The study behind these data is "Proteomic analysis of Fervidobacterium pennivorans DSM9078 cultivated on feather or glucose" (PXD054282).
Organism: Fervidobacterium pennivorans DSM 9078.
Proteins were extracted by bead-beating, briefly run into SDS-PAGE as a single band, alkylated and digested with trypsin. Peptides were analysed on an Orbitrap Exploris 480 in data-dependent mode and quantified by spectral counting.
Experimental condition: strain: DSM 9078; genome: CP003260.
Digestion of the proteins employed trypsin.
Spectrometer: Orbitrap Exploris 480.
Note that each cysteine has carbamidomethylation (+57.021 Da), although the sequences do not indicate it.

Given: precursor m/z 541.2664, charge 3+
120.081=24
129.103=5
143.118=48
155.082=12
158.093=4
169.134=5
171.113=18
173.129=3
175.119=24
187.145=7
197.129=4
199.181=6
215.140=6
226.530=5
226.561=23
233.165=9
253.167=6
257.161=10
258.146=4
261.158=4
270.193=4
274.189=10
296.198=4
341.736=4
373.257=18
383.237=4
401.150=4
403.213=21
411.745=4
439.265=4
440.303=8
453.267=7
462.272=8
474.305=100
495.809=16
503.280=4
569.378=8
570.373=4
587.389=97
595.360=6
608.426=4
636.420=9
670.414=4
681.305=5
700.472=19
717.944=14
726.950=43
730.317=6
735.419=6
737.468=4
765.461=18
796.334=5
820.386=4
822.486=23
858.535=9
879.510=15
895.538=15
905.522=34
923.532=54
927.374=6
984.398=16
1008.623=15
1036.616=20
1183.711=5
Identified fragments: {"120.081": "imm. F", "129.103": "y1-H2O", "257.161": "y2-H2O", "258.146": "y2-NH3", "503.280": "y4", "730.317": "b5"}
Proposed peptides: {"EREWEFEIIDQK": "possible, 60%"}
Neutral mass: 1620.777 Da
Another precursor seems to contribute: AVLRPVEGTILTVVR/3 at m/z 541.67, with b2 171.113, y1 175.119, y2 274.189, y3 373.257, y4 474.305, y5 587.389, b6 636.420, y6 700.472, b7 765.461, b8 822.486, y8 858.535, b9 923.532, b10 1036.616, y11 1183.711